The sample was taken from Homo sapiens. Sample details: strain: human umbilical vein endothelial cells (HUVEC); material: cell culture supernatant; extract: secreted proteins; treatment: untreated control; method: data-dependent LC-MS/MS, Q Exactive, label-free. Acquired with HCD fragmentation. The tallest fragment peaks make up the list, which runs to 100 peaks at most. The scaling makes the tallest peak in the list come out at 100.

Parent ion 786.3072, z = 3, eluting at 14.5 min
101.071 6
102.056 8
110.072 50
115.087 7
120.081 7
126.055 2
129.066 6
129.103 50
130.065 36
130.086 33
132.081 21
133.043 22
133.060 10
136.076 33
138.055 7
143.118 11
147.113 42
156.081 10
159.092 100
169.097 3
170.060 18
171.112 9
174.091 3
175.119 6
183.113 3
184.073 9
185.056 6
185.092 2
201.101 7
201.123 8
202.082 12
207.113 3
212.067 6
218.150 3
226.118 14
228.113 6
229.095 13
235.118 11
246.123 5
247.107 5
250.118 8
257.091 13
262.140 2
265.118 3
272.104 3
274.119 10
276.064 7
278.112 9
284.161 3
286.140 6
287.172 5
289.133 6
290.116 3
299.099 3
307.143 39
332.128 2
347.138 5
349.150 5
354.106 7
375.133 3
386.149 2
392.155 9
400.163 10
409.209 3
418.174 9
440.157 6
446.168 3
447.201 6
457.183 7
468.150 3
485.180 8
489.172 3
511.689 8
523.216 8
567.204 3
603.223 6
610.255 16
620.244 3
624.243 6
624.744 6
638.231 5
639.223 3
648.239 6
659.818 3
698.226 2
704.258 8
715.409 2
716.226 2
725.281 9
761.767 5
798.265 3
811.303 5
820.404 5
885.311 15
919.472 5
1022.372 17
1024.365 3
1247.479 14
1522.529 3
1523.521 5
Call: WSNNYAVDC(+57.02)PQHC(+57.02)DSSEC(+57.02)K 99%
PTMs: carbamidomethylation on C9, carbamidomethylation on C13 and carbamidomethylation on C18 | Molecular formula: C95H137N29O36S3 | Organism: Homo sapiens
Labelled peaks:
ion	m/z
imm W	159.092
imm H	110.072
y1-H2O	129.103
y1	147.113
y2	307.143
y1-NH3	130.086
imm Y	136.076
imm C(cam)	133.043
y8	1022.372
y5	610.255
y7	885.311
y10	1247.479
int PQ	226.118
int NN	229.095
int SN	202.082
int AV-CO	143.118
b2	274.119
y6	725.281
int SN-H2O	184.073
int NNY	392.155
int AV	171.112
int NY	278.112
y3-H2O	418.174
y11++	704.258
int NY-CO	250.118
b4-NH3	485.180
y4	523.216
y8++	511.689
imm E	102.056
int NN-CO	201.101
int DC(+57.02)	276.064
y10++ iso1	624.744
y10++	624.243
int AVD	286.140
imm Q	101.071
y2-H2O	289.133
b5-NH3	648.239
int NYA	349.150
y13++	811.303
int PQHC(+57.02)D	638.231
a2	246.123
y12++	761.767
y12 iso1	1523.521
y2-NH3	290.116
y12	1522.529
int VDC(+57.02)	375.133
int AVDC(+57.02)	446.168
y9-NH3++	567.204
int C(+57.02)PQ	386.149